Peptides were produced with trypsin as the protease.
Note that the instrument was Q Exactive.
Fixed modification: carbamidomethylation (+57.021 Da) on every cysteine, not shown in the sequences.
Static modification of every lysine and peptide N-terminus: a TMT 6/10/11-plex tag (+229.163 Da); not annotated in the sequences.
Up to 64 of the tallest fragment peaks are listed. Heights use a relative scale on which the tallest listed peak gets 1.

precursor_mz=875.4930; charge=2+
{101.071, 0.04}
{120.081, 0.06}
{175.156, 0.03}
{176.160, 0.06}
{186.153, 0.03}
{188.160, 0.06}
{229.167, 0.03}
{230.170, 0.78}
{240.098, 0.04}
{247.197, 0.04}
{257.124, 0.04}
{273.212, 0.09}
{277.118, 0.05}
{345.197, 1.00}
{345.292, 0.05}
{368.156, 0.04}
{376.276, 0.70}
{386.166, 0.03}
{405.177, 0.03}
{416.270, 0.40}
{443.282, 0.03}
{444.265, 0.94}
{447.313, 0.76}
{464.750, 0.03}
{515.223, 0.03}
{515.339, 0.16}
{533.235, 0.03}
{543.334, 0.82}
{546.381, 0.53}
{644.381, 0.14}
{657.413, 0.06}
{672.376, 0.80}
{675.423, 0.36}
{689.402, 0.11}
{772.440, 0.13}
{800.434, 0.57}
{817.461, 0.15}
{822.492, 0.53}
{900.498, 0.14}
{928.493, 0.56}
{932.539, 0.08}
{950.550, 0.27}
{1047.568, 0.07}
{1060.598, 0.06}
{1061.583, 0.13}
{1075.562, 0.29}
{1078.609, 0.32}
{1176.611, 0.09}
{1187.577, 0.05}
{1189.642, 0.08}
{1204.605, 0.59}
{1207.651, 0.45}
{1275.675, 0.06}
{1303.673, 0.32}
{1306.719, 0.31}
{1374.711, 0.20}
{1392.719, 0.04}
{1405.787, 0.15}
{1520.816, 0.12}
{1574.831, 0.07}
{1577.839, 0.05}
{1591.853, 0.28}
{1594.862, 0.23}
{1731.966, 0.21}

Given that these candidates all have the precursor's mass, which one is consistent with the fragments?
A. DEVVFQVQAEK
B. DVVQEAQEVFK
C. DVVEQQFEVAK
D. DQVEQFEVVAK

Result: C, DVVEQQFEVAK.

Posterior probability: 0.99
Fragment ions:
101.071 Q immonium
120.081 F immonium
230.170 intact tag
257.124 int(QQ)
277.118 int(FE)
345.197 b1
368.156 int(EQQ-18)
376.276 y1
386.166 int(EQQ)
405.177 int(QFE)
416.270 a2
444.265 b2
447.313 y2
515.339 a3
533.235 int(EQQF)
543.334 b3
546.381 y3
644.381 a4
657.413 y4-18
672.376 b4
675.423 y4
772.440 a5
800.434 b5
822.492 y5
900.498 a6
928.493 b6
932.539 y6-18
950.550 y6
1047.568 a7
1060.598 y7-18
1061.583 y7-17
1075.562 b7
1078.609 y7
1176.611 a8
1187.577 b8-17
1189.642 y8-18
1204.605 b8
1207.651 y8
1275.675 a9
1303.673 b9
1306.719 y9
1374.711 b10
1405.787 y10